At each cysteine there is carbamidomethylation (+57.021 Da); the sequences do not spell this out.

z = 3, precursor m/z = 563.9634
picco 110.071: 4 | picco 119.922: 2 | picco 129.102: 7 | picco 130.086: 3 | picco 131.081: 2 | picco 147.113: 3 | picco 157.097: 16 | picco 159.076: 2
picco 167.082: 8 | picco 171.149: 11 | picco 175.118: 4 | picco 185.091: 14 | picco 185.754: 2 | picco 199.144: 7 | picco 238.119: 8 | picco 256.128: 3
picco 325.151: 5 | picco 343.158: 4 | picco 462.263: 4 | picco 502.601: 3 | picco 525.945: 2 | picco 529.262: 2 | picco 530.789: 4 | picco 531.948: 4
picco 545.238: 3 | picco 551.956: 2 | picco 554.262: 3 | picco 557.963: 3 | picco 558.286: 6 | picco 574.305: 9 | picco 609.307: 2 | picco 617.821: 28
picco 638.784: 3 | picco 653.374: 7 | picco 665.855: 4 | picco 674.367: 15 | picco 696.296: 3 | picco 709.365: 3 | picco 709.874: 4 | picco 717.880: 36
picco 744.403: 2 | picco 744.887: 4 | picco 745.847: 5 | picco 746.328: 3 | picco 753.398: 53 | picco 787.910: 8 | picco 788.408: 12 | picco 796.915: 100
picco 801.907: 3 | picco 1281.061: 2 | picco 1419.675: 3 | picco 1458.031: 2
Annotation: {"175.118": "y1 +R", "653.374": "y6", "462.263": "y8++ +NR", "530.789": "y9++ +H", "574.305": "y10++ +S", "617.821": "y11++ +S", "674.367": "y12++ +L", "717.880": "y13++ +S", "753.398": "y14++ +A", "502.601": "y14+++", "796.915": "y15++ +S", "185.091": "b2 +PS", "256.128": "b3 +A", "343.158": "b4 +S", "609.307": "y11-NH3++", "709.365": "y13-NH3++", "744.887": "y14-NH3++", "787.910": "y15-H2O++", "788.408": "y15-NH3++", "167.082": "b2-H2O", "238.119": "b3-H2O", "325.151": "b4-H2O", "157.097": "a2", "557.963": "prec-H2O+++", "558.286": "prec-NH3+++", "131.081": "int(SA-CO)", "159.076": "int(SA)", "110.071": "immonium H", "709.874": "y13-NH3++ isotope"}
Proposed sequence: PSASLSSHNRPPVQGR 99%
Mods: none; Elemental formula: C70H116N26O23; Monoisotopic mass: 1688.8707 Da; Matched intensity: 82%; Cleavages seen: 10 of 15; Protein match: Synapsin-3 (Syn3, Q8JZP2); Location: 501-516; Protein's organism: Mus musculus; Observed mass: 1688.868 Da; Residues the ladder does not order: N9-R10, P11-G15

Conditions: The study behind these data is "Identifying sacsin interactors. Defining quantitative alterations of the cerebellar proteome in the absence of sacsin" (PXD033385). Organisms in this study: Homo sapiens and Mus musculus. Experimental condition: strain: C57BL/6; material: cerebellum; genotype: wild type; extract: whole tissue lysate (8 M urea); method: Orbitrap Exploris 480. The digestion used trypsin. Which fragmentation method? HCD.